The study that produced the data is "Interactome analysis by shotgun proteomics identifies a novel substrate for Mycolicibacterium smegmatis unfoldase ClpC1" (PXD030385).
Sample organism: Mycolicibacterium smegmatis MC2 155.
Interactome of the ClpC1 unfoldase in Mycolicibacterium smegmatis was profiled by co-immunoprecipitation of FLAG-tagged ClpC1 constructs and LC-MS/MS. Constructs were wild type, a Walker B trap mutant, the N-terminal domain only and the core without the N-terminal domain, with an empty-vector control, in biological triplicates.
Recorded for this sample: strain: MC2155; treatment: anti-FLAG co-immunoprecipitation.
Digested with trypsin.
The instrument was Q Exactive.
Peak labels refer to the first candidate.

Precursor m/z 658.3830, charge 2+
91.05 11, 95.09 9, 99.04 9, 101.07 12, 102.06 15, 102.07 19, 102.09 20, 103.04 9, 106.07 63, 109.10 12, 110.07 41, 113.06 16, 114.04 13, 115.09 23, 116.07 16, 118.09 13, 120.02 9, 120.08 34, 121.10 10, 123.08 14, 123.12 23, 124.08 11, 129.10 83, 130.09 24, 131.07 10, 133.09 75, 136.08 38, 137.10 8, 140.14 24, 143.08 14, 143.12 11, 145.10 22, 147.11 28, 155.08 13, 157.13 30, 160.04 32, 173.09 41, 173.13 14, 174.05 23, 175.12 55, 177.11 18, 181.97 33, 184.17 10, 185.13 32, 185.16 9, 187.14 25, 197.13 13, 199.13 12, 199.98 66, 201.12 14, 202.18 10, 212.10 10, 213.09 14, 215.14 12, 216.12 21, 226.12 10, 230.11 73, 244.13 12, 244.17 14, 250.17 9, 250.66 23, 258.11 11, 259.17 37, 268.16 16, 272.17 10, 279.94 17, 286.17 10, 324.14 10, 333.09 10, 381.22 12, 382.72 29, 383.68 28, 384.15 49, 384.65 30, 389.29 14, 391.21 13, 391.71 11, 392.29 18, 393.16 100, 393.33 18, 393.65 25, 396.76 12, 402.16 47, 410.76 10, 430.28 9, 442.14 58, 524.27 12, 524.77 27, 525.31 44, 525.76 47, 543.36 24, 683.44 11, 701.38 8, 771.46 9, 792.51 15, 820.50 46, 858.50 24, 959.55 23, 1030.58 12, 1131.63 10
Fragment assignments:
  157.13 a2
  175.12 y1
  185.13 b2
  268.16 b3-18
  286.17 b3
  430.28 y4
  543.36 y5
  771.46 y7
  858.50 y8
  959.55 y9
  1030.58 y10
  1131.63 y11
Candidate peptides:
* LATATSIDLALAR - probable
Elemental formula: C57H102N16O19 | Theoretical neutral mass: 1314.7507 Da | Mass error: +0.6 ppm | Explained intensity: 11% | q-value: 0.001 | From protein: Uncharacterized protein (MSMEI_0215, I7G1D9) | Observed mass: 1314.751 Da